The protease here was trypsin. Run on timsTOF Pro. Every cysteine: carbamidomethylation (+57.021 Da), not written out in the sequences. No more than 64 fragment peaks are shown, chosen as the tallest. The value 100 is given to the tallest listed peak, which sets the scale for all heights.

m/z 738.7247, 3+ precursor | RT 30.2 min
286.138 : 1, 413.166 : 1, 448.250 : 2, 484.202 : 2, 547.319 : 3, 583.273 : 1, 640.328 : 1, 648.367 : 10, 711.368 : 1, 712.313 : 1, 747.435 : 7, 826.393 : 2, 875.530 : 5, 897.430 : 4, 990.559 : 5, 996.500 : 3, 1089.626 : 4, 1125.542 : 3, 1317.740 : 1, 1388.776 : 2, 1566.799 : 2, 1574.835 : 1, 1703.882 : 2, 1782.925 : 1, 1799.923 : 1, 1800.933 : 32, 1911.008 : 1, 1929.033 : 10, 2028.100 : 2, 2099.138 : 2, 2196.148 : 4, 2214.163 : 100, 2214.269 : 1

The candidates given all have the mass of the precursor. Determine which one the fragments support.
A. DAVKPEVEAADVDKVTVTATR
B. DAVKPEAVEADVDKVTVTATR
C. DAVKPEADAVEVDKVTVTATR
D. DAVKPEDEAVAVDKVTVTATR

C (DAVKPEADAVEVDKVTVTATR).

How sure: 0.99
Annotated peaks: b(3) = 286.14; internal-PEAD = 413.17; y(4) = 448.25; internal-PEADA = 484.20; y(5) = 547.32; internal-PEADAV = 583.27; b(6) = 640.33; y(6) = 648.37; b(7) = 711.37; y(7) = 747.44; b(8) = 826.39; y(8) = 875.53; b(9) = 897.43; y(9) = 990.56; b(10) = 996.50; y(10) = 1089.63; b(11) = 1125.54; y(12) = 1317.74; y(13) = 1388.78; b(15) = 1566.80; y(15) = 1574.84; y(16) = 1703.88; y(17)-H2O = 1782.93; y(17) = 1800.93; y(18)-H2O = 1911.01; y(18) = 1929.03; y(19) = 2028.10; y(20) = 2099.14; parent = 2214.16